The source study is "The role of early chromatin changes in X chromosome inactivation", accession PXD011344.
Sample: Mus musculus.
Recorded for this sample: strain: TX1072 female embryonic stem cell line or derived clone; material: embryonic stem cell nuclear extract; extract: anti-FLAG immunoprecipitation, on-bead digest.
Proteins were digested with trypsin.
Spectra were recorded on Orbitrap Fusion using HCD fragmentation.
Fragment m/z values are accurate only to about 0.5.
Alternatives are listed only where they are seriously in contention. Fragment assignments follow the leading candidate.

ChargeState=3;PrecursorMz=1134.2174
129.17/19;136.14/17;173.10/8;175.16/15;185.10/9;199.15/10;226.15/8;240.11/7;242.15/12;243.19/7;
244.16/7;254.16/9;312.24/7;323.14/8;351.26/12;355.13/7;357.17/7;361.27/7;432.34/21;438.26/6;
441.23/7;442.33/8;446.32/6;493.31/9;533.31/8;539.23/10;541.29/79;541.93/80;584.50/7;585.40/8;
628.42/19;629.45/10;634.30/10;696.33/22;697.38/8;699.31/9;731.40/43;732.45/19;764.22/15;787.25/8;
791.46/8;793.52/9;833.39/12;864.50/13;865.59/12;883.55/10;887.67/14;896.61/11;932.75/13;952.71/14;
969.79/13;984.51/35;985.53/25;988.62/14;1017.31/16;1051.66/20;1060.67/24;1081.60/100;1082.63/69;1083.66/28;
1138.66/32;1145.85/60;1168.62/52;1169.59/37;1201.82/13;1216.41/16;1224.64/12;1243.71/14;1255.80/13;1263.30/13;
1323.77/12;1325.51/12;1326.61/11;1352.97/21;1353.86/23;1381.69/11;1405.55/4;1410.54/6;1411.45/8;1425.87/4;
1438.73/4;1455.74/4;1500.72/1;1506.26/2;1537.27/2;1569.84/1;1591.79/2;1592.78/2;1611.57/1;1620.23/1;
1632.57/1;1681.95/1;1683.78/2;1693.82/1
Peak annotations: 175.16 [y1], 432.34 [y4], 634.30 [y6], 731.40 [y7], 984.51 [y10], 1081.60 [y11], 541.29 [y11^2], 1168.62 [y12], 1352.97 [y26^2], 1410.54 [y27^2], 696.33 [b7], 1591.79 [b15], 244.16 [y2-H2O], 136.14 [imm Y], 697.38 [b7 iso1], 732.45 [y7 iso1], 985.53 [y10 iso1], 1082.63 [y11 iso1], 1169.59 [y12 iso1], 1592.78 [b15 iso1]
ID: YSDGGTDPALTRPEMPTLESLSPPGVPSDGISR selected as M+1 - 0.85
Chemical formula: C145H231N39O53S; Theoretical neutral mass: 3398.6300 Da; Cleavages seen: 10 of 32; Protein match: NUAK family SNF1-like kinase 1 (Nuak1, Q641K5); Residues: 532-564; Taxon: Mus musculus; Measured neutral mass: 3399.630 Da (M+1 peak); Order not shown by the fragments: Y1-T6, P8-M15, P16-L21, P24-V26, S28-D29, G30-S32